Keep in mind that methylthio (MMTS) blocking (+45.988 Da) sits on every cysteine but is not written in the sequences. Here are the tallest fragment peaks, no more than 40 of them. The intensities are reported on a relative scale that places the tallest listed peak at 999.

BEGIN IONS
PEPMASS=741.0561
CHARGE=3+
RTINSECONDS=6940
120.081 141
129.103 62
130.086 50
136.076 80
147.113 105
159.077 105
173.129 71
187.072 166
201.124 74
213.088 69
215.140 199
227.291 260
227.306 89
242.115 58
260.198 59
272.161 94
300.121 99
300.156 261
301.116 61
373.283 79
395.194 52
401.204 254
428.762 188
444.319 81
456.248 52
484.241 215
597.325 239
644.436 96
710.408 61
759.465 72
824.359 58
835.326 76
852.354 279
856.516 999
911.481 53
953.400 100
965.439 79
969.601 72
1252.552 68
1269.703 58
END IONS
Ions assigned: 147.11 -> y1+ +K, 260.20 -> y2+ +I, 373.28 -> y3+ +I, 444.32 -> y4+ +A, 644.44 -> y6+ +SI, 759.47 -> y7+ +D, 856.52 -> y8+ +P, 428.76 -> y8++, 969.60 -> y9+ +I, 1269.70 -> y12+ +GNE, 187.07 -> b2+ +DA, 300.16 -> b3+ +I, 401.20 -> b4+ +T, 1252.55 -> b12+, 129.10 -> y1-H2O+, 130.09 -> y1-NH3+, 159.08 -> a2+, 272.16 -> a3+, 173.13 -> int. SI-CO, 201.12 -> int. SI, 213.09 -> int. PD, 215.14 -> int. IT, 242.12 -> int. PGS, 300.12 -> int. PDS, 301.12 -> int. GNE, 484.24 -> int. PDSIA, 597.33 -> int. PDSIAI, 120.08 -> imm F, 136.08 -> imm Y
Peptide: DAITPGSYFGNEIPDSIAIIK [strong, 90%]
PTMs: none | Monoisotopic mass: 2220.1314 Da | Bond coverage: 12 of 20 | Organism: Arabidopsis thaliana | Residues the ladder does not order: D1-A2, P5-F9, G10-E12, S16-I17

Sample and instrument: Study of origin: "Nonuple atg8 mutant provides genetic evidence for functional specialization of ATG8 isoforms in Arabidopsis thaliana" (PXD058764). The sample derives from Arabidopsis thaliana. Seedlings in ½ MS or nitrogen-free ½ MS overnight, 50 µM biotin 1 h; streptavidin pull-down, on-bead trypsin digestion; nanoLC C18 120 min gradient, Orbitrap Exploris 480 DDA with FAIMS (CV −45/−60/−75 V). Sample conditions: strain: Col-0; material: seedlings, 7-day-old; extract: streptavidin pull-down of biotinylated proteins, on-bead trypsin digest. Protein digestion was performed with trypsin. Fragment spectra were generated by HCD and measured on Orbitrap Exploris 480.